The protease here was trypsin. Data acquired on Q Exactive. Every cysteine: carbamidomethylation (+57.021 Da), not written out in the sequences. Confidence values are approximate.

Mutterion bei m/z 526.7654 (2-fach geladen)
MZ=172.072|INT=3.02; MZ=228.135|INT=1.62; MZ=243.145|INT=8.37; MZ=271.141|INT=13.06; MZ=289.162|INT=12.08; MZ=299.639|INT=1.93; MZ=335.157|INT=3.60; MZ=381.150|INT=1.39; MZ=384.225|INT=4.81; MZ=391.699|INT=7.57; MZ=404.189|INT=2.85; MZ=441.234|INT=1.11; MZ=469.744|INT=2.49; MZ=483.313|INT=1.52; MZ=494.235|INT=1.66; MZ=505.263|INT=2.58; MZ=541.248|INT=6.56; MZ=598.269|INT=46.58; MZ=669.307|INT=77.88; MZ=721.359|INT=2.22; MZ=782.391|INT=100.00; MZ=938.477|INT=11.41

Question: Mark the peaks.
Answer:
172.072 → b2
243.145 → a3
271.141 → b3
289.162 → y2
299.639 → y5++
335.157 → y6++
381.150 → int(AGHD)
384.225 → b4
391.699 → y7++
404.189 → y3
441.234 → y8++
469.744 → y9++
541.248 → y4
598.269 → y5
669.307 → y6
782.391 → y7
938.477 → y9

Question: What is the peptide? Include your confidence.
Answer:
1. [+43.0058]-AGVLAGHDNR (confidence 0.85)